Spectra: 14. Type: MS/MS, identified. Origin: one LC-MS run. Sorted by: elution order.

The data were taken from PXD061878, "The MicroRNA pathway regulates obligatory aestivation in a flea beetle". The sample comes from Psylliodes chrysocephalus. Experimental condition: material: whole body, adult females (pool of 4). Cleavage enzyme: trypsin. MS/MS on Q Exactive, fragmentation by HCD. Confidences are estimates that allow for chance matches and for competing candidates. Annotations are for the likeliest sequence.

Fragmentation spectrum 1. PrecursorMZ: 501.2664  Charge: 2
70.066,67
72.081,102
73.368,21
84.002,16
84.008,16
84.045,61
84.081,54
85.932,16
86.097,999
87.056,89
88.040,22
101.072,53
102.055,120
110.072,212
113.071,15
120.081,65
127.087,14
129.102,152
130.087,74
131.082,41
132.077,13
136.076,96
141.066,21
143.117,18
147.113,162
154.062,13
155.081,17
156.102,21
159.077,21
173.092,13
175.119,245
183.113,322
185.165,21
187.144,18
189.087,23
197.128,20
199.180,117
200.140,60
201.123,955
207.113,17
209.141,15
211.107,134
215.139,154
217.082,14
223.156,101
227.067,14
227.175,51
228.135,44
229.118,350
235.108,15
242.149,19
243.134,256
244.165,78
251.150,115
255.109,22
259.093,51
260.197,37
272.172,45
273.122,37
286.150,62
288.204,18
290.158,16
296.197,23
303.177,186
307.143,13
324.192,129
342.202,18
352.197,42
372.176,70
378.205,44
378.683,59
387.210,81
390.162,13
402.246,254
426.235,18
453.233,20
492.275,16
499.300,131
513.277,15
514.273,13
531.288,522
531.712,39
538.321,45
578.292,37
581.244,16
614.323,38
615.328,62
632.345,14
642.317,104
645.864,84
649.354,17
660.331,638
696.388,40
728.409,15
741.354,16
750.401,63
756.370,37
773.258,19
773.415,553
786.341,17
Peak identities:
- 175.12: y1 +R
- 303.18: y2 +Q
- 402.25: y3 +V
- 531.29: y4 +E
- 660.33: y5 +E
- 773.42: y6 +L
- 387.21: y6^2
- 229.12: b2 +EV
- 342.20: b3 +L
- 286.15: y2-NH3
- 513.28: y4-H2O
- 642.32: y5-H2O
- 378.21: y6-H2O^2
- 211.11: b2-H2O
- 324.19: b3-H2O
- 453.23: b4-H2O
- 102.06: a1
- 201.12: a2
- 200.14: int(VQ-CO)
- 215.14: int(LE-CO)
- 228.14: int(VQ)
- 243.13: int(LE)
- 259.09: int(EE)
- 372.18: int(LEE)
- 72.08: imm. V
- 84.05: imm. E-H2O
- 86.10: imm. L/I
- 101.07: imm. Q
Shortlist:
  EVLEEVQR [very high]

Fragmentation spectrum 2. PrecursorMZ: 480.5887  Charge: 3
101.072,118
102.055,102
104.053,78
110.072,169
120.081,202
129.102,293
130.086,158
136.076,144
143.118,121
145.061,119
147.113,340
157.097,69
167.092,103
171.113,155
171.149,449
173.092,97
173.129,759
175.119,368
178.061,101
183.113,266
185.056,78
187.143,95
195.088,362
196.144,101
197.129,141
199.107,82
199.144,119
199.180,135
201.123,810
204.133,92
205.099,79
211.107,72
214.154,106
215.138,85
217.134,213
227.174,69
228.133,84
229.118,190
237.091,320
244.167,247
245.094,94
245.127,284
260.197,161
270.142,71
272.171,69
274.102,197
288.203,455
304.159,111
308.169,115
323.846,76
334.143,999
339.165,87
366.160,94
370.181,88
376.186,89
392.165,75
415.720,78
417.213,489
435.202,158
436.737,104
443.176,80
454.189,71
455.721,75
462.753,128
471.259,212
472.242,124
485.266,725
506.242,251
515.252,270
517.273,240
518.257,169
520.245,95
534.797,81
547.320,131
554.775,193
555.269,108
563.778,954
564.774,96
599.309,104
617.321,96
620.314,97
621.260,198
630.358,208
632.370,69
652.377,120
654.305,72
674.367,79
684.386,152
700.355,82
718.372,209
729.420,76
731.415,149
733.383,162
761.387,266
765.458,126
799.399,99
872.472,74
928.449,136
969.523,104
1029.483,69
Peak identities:
- 175.12: y1 +R
- 288.20: y2 +I
- 547.32: y5 +TAS
- 799.40: y7 +DH
- 928.45: y8 +E
- 515.25: y9^2 +T
- 563.78: y10^2 +P
- 376.19: y10^3
- 620.31: y11^2 +I
- 201.12: b2 +SL
- 455.72: y8-H2O^2
- 506.24: y9-H2O^2
- 554.78: y10-H2O^2
- 555.27: y10-NH3^2
- 183.11: b2-H2O
- 173.13: a2
- 443.18: int(PTED)
- 102.06: imm. E
- 110.07: imm. H
Shortlist:
  SLIPTEDHTASIR [very high]

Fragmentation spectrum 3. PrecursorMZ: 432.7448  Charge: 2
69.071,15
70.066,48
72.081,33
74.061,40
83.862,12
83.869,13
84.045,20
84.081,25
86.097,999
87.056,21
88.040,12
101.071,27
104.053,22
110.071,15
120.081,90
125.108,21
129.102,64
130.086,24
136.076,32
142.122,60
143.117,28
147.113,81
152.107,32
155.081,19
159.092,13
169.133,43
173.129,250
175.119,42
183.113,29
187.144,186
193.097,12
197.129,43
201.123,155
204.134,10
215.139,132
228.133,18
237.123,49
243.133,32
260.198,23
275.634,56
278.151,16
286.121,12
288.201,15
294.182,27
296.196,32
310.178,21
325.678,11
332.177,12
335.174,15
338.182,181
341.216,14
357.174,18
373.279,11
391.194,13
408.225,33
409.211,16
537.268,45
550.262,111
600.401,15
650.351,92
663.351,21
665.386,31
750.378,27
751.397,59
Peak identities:
- 147.11: y1 +K
- 294.18: y2 +F
- 408.23: y3 +N
- 537.27: y4 +E
- 650.35: y5 +L
- 325.68: y5^2
- 751.40: y6 +T
- 215.14: b2 +LT
- 129.10: y1-H2O
- 130.09: y1-NH3
- 391.19: y3-NH3
- 197.13: b2-H2O
- 187.14: a2
- 243.13: int(LE)
- 357.17: int(LEN)
- 74.06: imm. T
- 84.05: imm. E-H2O
- 84.08: imm. K-NH3
- 86.10: imm. L/I
- 87.06: imm. N
- 120.08: imm. F
Shortlist:
  LTLENFK [very high]

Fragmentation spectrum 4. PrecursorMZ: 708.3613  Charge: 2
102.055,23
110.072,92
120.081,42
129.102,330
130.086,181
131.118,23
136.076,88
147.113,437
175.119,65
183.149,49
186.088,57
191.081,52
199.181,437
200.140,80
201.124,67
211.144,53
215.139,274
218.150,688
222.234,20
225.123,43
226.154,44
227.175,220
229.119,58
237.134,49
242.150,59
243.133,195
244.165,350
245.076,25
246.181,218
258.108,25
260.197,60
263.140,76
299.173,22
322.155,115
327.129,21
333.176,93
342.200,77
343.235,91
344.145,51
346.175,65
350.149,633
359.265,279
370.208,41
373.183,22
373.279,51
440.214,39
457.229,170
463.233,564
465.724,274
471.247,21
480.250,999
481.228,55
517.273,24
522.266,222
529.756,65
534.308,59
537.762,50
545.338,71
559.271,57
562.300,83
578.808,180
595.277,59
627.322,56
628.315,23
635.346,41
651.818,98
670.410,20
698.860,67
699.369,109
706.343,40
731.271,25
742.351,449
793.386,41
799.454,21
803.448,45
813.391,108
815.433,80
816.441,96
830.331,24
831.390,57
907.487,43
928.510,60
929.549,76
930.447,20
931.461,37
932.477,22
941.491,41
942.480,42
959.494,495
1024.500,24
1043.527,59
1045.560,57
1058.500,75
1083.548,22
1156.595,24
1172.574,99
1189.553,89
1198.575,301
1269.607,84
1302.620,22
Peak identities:
- 147.11: y1 +K
- 218.15: y2 +A
- 333.18: y3 +D
- 559.27: y5 +PE
- 706.34: y6 +F
- 959.49: y8 +PR
- 480.25: y8^2
- 537.76: y9^2 +D
- 1189.55: y10 +D
- 595.28: y10^2
- 1302.62: y11 +L
- 651.82: y11^2
- 227.18: b2 +LL
- 342.20: b3 +D
- 457.23: b4 +D
- 1083.55: b9
- 1198.58: b10 +D
- 1269.61: b11 +A
- 129.10: y1-H2O
- 130.09: y1-NH3
- 200.14: y2-H2O
- 201.12: y2-NH3
- 941.49: y8-H2O
- 471.25: y8-H2O^2
- 199.18: a2
- 229.12: int(LD)
- 245.08: int(ED)
- 344.15: int(LDD)
- 627.32: int(PRFPE)
- 742.35: int(PRFPED)
- 102.06: imm. E
- 120.08: imm. F
Shortlist:
  LLDDPRFPEDAK [very high]

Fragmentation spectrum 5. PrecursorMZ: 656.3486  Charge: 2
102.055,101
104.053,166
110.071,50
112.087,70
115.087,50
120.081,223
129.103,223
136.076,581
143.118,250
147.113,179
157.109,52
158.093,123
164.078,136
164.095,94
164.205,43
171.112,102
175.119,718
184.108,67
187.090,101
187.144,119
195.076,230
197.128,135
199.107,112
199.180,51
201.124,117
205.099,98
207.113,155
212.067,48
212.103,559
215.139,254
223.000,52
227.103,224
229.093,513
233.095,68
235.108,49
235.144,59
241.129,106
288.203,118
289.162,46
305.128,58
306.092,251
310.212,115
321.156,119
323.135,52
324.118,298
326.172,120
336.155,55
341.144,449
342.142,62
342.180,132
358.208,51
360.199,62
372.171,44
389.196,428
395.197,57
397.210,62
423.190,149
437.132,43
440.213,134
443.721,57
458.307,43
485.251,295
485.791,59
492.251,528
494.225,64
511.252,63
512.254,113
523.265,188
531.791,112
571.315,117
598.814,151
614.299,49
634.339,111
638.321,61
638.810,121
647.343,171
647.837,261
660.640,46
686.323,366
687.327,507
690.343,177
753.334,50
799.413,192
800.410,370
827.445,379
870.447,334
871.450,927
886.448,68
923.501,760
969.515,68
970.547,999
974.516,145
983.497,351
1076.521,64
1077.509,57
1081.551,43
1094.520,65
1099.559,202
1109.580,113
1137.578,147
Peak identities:
- 175.12: y1 +R
- 485.25: y3 +FY
- 614.30: y4 +E
- 923.50: y7 +PVI
- 233.10: b2 +MT
- 389.20: b3 +R
- 827.45: b7
- 974.52: b8 +F
- 1137.58: b9 +Y
- 157.11: y1-H2O
- 158.09: y1-NH3
- 321.16: y2-NH3
- 531.79: y8-NH3^2
- 372.17: b3-NH3
- 205.10: a2
- 1109.58: a9
- 647.34: parent-H2O^2
- 647.84: parent-NH3^2
- 310.21: int(PVI)
- 102.06: imm. E
- 104.05: imm. M
- 112.09: imm. R-NH3
- 120.08: imm. F
- 136.08: imm. Y
Shortlist:
  MTRPVIEFYR [very high]
Probably co-isolated: NPEVAIYYANR, charge 2, m/z 655.33; its peaks: b2 212.10, y2 289.16, b3 341.14, y3 360.20, b4 440.21, b5 511.25, y4 523.27, y5 686.32, y6 799.41, y7 870.45, y8 969.52

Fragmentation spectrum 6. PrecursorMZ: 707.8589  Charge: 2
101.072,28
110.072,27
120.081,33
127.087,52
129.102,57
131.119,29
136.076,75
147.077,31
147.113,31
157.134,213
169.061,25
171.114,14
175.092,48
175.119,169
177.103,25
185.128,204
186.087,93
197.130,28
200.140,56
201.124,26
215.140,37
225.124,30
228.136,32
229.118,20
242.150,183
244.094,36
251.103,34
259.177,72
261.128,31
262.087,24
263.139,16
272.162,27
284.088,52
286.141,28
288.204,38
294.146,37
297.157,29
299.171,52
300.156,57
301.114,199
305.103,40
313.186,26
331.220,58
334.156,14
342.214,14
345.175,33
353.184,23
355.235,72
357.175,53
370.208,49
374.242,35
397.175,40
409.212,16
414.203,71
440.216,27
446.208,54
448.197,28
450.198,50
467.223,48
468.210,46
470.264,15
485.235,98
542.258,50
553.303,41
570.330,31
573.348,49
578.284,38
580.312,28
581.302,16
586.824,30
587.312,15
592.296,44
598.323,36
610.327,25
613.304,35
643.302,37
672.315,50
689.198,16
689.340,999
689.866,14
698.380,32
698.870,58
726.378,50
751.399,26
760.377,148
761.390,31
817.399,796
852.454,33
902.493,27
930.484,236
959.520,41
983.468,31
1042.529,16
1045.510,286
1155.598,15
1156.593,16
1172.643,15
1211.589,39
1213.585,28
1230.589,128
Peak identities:
- 175.12: y1 +R
- 288.20: y2 +L
- 689.34: y6
- 760.38: y7 +A
- 817.40: y8 +G
- 930.48: y9 +L
- 1045.51: y10 +D
- 1230.59: y12 +GQ
- 185.13: b2 +AL
- 242.15: b3 +G
- 370.21: b4 +Q
- 485.24: b5 +D
- 598.32: b6 +L
- 726.38: b8 +GA
- 672.32: y6-NH3
- 578.28: y11-H2O^2
- 353.18: b4-NH3
- 467.22: b5-H2O
- 468.21: b5-NH3
- 580.31: b6-H2O
- 157.13: a2
- 342.21: a4
- 698.38: a8
- 171.11: int(LG)
- 186.09: int(GQ)
- 201.12: int(DL-CO)
- 229.12: int(DL)
- 244.09: int(QD)
- 286.14: int(DLG)
- 299.17: int(LGQ)
- 301.11: int(GQD)
- 357.18: int(QDL)
- 101.07: imm. Q
Shortlist:
  ALGQDLGAPGSC[Carbamidomethyl]LR [very high]

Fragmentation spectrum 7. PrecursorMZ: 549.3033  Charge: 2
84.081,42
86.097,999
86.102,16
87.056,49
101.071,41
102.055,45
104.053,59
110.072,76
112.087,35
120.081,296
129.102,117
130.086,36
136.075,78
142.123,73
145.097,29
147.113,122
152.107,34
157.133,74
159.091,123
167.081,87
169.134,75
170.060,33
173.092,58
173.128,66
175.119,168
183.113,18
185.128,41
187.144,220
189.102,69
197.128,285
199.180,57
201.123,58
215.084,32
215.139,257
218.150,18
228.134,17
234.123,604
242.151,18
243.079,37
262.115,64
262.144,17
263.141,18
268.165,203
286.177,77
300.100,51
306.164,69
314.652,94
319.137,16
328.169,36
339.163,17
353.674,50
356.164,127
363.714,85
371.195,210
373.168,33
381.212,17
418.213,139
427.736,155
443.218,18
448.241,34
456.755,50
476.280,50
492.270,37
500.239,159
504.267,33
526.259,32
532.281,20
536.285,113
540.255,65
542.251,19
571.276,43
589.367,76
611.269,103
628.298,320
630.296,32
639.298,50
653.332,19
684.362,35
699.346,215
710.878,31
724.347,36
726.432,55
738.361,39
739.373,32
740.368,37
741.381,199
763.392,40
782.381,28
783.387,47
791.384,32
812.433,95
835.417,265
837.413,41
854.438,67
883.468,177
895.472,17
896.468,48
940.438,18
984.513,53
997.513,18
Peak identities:
- 147.11: y1 +K
- 218.15: y2 +A
- 536.29: y5 +GNF
- 699.35: y6 +Y
- 812.43: y7 +L
- 883.47: y8 +A
- 984.51: y9 +T
- 215.14: b2 +LT
- 286.18: b3 +A
- 129.10: y1-H2O
- 130.09: y1-NH3
- 201.12: y2-NH3
- 197.13: b2-H2O
- 268.17: b3-H2O
- 187.14: a2
- 84.08: imm. K-NH3
- 86.10: imm. L/I
- 87.06: imm. N
- 120.08: imm. F
- 136.08: imm. Y
Shortlist:
  LTALYGNFAK [very high]

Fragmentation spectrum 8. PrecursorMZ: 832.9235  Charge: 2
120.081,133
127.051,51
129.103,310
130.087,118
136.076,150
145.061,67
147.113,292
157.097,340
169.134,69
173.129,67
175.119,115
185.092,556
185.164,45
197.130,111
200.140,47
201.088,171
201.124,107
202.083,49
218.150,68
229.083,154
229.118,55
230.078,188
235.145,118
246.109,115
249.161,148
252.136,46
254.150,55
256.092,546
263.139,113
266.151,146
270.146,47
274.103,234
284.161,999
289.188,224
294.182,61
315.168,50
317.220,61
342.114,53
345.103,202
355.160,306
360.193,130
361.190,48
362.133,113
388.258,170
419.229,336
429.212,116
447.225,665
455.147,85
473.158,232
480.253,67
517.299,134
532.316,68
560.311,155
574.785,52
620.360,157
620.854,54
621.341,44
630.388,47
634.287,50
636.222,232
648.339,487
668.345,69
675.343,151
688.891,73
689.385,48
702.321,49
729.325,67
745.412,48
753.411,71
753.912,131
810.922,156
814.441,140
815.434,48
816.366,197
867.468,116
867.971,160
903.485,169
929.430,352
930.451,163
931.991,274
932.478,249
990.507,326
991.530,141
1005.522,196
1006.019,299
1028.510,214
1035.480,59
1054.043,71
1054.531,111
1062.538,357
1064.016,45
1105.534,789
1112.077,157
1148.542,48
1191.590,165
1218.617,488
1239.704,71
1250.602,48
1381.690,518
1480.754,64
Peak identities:
- 147.11: y1 +K
- 218.15: y2 +A
- 289.19: y3 +A
- 388.26: y4 +V
- 517.30: y5 +E
- 630.39: y6 +I
- 745.41: y7 +D
- 903.49: y9 +SA
- 990.51: y10 +S
- 1105.53: y11 +D
- 1218.62: y12 +I
- 1381.69: y13 +Y
- 1480.75: y14 +V
- 185.09: b2 +SP
- 284.16: b3 +V
- 447.23: b4 +Y
- 560.31: b5 +I
- 675.34: b6 +D
- 1035.48: b10
- 1148.54: b11 +I
- 129.10: y1-H2O
- 130.09: y1-NH3
- 200.14: y2-H2O
- 201.12: y2-NH3
- 266.15: b3-H2O
- 429.21: b4-H2O
- 157.10: a2
- 419.23: a4
- 532.32: a5
- 169.13: int(PV-CO)
- 197.13: int(PV)
- 229.12: int(ID)
- 235.15: int(VY-CO)
- 246.11: int(SSA)
- 256.09: int(SAD-H2O)
- 263.14: int(VY)
- 274.10: int(SAD)
- 360.19: int(PVY)
- 136.08: imm. Y
Shortlist:
  SPVYIDSSADIEVAAK [very high]

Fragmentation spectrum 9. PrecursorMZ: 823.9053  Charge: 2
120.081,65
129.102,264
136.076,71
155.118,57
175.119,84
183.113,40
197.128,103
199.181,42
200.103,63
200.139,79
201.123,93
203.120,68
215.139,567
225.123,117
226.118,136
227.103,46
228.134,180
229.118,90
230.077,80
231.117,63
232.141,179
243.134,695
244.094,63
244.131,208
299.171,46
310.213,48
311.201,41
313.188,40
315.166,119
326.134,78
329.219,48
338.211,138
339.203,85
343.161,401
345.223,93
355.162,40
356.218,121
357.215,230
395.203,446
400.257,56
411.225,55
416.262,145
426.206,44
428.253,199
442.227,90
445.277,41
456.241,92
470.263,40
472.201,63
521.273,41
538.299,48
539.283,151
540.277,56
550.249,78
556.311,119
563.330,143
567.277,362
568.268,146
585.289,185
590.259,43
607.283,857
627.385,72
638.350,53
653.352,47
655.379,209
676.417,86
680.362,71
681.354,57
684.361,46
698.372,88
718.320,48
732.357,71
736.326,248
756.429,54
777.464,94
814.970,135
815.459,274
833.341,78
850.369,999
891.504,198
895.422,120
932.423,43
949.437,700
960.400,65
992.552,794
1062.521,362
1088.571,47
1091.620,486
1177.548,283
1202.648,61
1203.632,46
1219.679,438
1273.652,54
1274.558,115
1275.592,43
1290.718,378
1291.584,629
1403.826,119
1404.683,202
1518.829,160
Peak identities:
- 395.20: y3 +GRY
- 607.28: y5 +PD
- 736.33: y6 +E
- 850.37: y7 +N
- 949.44: y8 +V
- 1062.52: y9 +L
- 1177.55: y10 +D
- 1291.58: y11 +N
- 1404.68: y12 +I
- 243.13: b2 +EL
- 356.22: b3 +I
- 470.26: b4 +N
- 585.29: b5 +D
- 698.37: b6 +L
- 590.26: y5-NH3
- 718.32: y6-H2O
- 833.34: y7-NH3
- 1274.56: y11-NH3
- 225.12: b2-H2O
- 338.21: b3-H2O
- 567.28: b5-H2O
- 680.36: b6-H2O
- 215.14: a2
- 200.14: int(IN-CO)
- 201.12: int(DL-CO)
- 227.10: int(EP)
- 228.13: int(IN)
- 229.12: int(DL)
- 230.08: int(ND)
- 244.09: int(NE)
- 343.16: int(IND)
- 426.21: int(PDGR)
- 442.23: int(NDLV)
- 456.24: int(LIND)
- 136.08: imm. Y
Shortlist:
  ELINDLVNEPDGRY [very high]
Probably co-isolated: KDIAQVTNTLFALGR, charge 2, m/z 823.97; its peaks: y1 175.12, y2 232.14, b2 244.13, y3 345.22, b3 357.22, y4 416.26, b4 428.25, b5 556.31, y5 563.33, b6 655.38, y6 676.42, b7 756.43, y7 777.46, y8 891.50, y9 992.55, y10 1091.62, y11 1219.68, y12 1290.72, y14 1518.83

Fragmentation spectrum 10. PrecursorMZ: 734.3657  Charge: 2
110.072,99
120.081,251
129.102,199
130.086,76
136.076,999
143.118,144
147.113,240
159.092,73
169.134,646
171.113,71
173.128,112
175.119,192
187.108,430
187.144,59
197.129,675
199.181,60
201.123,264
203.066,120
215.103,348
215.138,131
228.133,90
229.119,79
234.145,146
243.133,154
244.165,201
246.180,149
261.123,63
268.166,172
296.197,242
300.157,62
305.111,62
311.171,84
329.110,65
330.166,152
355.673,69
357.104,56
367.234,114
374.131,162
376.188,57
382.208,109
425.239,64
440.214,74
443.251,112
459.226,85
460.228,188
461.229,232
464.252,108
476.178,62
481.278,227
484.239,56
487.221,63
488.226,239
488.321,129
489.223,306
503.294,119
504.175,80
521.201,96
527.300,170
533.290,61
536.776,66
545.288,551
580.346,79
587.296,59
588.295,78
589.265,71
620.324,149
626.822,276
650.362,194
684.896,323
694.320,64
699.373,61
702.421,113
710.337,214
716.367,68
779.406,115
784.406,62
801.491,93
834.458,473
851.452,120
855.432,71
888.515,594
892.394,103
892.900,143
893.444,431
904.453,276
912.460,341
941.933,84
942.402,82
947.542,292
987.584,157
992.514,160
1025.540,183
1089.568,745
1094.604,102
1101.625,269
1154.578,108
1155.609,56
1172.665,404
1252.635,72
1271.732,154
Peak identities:
- 147.11: y1 +K
- 234.15: y2 +S
- 533.29: y5 +DAI
- 620.32: y6 +S
- 834.46: y8 +TL
- 947.54: y9 +L
- 1094.60: y10 +F
- 203.07: b2 +SD
- 374.13: b4 +GN
- 521.20: b5 +F
- 129.10: y1-H2O
- 130.09: y1-NH3
- 357.10: b4-NH3
- 504.18: b5-NH3
- 120.08: imm. F
Shortlist:
  SDGNFLTLSDAISK [high]
Probably co-isolated: VPVANVSVVDLTVR, charge 2, m/z 734.43; its peaks: y1 175.12, b2 197.13, b3 296.20, b4 367.23, b5 481.28, y4 488.32, b6 580.35, y8 888.52, y9 987.58, y10 1101.63, y11 1172.67, y12 1271.73

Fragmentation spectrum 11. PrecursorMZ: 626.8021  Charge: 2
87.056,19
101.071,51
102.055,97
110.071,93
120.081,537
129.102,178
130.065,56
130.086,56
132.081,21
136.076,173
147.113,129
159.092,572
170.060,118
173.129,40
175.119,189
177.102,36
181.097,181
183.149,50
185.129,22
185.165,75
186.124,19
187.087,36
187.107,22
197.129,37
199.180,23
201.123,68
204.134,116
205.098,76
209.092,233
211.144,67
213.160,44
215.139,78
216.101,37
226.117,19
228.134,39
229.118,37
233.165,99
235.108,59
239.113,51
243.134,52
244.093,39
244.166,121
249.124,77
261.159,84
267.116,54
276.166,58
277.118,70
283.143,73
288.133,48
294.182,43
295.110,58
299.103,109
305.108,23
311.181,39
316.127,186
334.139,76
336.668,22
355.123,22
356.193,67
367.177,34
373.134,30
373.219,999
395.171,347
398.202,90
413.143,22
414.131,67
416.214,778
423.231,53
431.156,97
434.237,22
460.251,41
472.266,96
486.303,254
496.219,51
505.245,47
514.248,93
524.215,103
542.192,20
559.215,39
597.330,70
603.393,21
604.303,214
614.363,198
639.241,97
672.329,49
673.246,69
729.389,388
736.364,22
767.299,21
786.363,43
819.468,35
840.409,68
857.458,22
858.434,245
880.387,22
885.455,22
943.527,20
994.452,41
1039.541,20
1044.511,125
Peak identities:
- 175.12: y1 +R
- 276.17: y2 +T
- 373.22: y3 +P
- 486.30: y4 +L
- 614.36: y5 +Q
- 729.39: y6 +D
- 858.43: y7 +E
- 1044.51: y8 +W
- 209.09: b2 +[Gln->pyro-Glu]-QP
- 395.17: b3 +W
- 524.22: b4 +E
- 639.24: b5 +D
- 767.30: b6 +Q
- 880.39: b7 +L
- 356.19: y3-NH3
- 597.33: y5-NH3
- 514.25: y8-NH3^2
- 181.10: a2
- 367.18: a3
- 496.22: a4
- 183.15: int(LP-CO)
- 211.14: int(LP)
- 244.09: int(DQ)
- 288.13: int(WE-CO)
- 316.13: int(WE)
- 355.12: int(EDQ-H2O)
- 373.13: int(EDQ)
- 413.14: int(WED-H2O)
- 431.16: int(WED)
- 559.22: int(WEDQ)
- 101.07: imm. Q
- 102.06: imm. E
- 159.09: imm. W
Shortlist:
  [Gln->pyro-Glu]-QPWEDQLPTR [very high]

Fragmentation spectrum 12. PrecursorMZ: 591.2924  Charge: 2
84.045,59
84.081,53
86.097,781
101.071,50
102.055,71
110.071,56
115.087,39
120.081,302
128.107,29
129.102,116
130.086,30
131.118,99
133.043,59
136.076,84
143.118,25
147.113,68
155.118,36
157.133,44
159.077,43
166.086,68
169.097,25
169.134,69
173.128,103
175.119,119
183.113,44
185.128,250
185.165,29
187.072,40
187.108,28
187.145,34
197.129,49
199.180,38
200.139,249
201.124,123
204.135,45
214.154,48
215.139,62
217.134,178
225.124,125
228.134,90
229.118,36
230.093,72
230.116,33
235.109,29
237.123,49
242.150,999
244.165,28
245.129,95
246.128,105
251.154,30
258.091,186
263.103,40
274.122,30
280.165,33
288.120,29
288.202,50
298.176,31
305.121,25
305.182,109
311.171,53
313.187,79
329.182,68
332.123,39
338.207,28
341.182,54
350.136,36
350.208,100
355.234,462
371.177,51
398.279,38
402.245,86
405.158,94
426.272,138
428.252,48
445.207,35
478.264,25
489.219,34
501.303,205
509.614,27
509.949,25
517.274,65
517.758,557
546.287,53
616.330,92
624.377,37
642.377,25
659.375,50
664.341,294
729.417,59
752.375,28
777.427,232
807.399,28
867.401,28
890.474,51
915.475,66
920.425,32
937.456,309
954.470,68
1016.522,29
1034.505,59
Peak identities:
- 175.12: y1 +R
- 288.20: y2 +L
- 402.25: y3 +N
- 517.27: y4 +D
- 664.34: y5 +F
- 777.43: y6 +I
- 937.46: y7 +C[Carbamidomethyl]
- 1034.51: y8 +P
- 517.76: y8^2
- 245.13: b2 +FP
- 405.16: b3 +C[Carbamidomethyl]
- 920.43: y7-NH3
- 217.13: a2
- 371.18: int(PC[Carbamidomethyl]I)
- 86.10: imm. L/I
- 120.08: imm. F
- 133.04: imm. C(cam)
Shortlist:
  FPC[Carbamidomethyl]IFDNLR [very high]

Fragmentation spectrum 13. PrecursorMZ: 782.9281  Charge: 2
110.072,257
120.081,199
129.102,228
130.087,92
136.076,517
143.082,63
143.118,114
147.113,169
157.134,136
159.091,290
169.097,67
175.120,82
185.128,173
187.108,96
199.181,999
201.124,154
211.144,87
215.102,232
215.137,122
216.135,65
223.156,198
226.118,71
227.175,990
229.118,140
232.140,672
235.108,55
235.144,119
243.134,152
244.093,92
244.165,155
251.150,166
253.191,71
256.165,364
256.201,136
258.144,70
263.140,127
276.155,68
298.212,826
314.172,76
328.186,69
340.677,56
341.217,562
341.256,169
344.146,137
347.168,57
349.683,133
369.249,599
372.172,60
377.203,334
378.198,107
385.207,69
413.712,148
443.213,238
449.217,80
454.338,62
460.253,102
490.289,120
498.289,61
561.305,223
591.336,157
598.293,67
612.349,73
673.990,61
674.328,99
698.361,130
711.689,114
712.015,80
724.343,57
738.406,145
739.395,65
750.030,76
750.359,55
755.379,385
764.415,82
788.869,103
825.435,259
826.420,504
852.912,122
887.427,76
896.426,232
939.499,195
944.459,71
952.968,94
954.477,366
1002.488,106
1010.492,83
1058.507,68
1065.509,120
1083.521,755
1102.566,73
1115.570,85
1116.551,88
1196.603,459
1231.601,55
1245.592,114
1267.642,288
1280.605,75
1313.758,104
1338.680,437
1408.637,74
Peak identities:
- 147.11: y1 +K
- 276.16: y2 +E
- 377.20: y3 +T
- 490.29: y4 +I
- 591.34: y5 +T
- 738.41: y6 +F
- 825.44: y7 +S
- 954.48: y8 +E
- 1083.52: y9 +E
- 1196.60: y10 +I
- 1267.64: y11 +A
- 1338.68: y12 +A
- 227.18: b2 +LL
- 298.21: b3 +A
- 369.25: b4 +A
- 129.10: y1-H2O
- 130.09: y1-NH3
- 258.14: y2-H2O
- 1065.51: y9-H2O
- 199.18: a2
- 341.26: a4
- 256.17: int(LAA)
- 314.17: int(AIE)
- 385.21: int(AAIE)
- 443.21: int(AIEE)
- 120.08: imm. F
Shortlist:
  LLAAIEESFTITEK [very high]

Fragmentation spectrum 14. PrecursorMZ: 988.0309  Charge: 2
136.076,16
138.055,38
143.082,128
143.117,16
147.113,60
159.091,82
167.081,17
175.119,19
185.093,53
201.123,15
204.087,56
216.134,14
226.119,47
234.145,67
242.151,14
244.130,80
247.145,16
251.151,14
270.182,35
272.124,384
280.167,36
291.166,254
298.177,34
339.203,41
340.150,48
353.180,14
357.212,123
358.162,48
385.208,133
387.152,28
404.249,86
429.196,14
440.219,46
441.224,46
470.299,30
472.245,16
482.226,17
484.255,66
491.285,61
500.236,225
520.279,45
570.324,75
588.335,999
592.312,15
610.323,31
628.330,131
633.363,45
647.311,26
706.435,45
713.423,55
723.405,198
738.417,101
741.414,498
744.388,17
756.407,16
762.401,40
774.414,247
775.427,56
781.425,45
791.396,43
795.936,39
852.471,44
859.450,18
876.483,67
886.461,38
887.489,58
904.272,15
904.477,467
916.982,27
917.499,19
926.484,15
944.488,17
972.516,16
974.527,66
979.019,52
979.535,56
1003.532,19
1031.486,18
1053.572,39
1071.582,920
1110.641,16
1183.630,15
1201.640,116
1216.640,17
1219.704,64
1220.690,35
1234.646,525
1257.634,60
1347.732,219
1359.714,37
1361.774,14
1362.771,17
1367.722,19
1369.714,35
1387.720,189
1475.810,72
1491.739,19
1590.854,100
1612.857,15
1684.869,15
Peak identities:
- 147.11: y1 +K
- 234.15: y2 +S
- 291.17: y3 +G
- 404.25: y4 +I
- 491.29: y5 +S
- 588.34: y6 +P
- 774.41: y7 +W
- 974.53: y9 +SL
- 1071.58: y10 +P
- 1234.65: y11 +Y
- 1347.73: y12 +L
- 738.42: y13^2 +K
- 1590.85: y14 +D
- 795.94: y14^2
- 852.47: y15^2 +L
- 143.08: b2 +AA
- 272.12: b3 +E
- 385.21: b4 +L
- 500.24: b5 +D
- 628.33: b6 +K
- 741.41: b7 +L
- 904.48: b8 +Y
- 1201.64: b11 +PSL
- 1387.72: b12 +W
- 216.13: y2-H2O
- 570.32: y6-H2O
- 756.41: y7-H2O
- 1053.57: y10-H2O
- 1216.64: y11-H2O
- 482.23: b5-H2O
- 610.32: b6-H2O
- 723.41: b7-H2O
- 886.46: b8-H2O
- 1183.63: b11-H2O
- 1369.71: b12-H2O
- 244.13: a3
- 357.21: a4
- 713.42: a7
- 876.48: a8
- 979.02: parent-H2O^2
- 167.08: int(PS-H2O)
- 185.09: int(PS)
- 201.12: int(SL)
- 280.17: int(PSL-H2O)
- 298.18: int(PSL)
- 340.15: int(ELD-H2O)
- 358.16: int(ELD)
- 429.20: int(AELD)
- 470.30: int(LDKL)
- 484.26: int(PSLW)
- 520.28: int(DKLY)
- 136.08: imm. Y
- 159.09: imm. W
Shortlist:
  AAELDKLYPSLWPSIGSK [very high]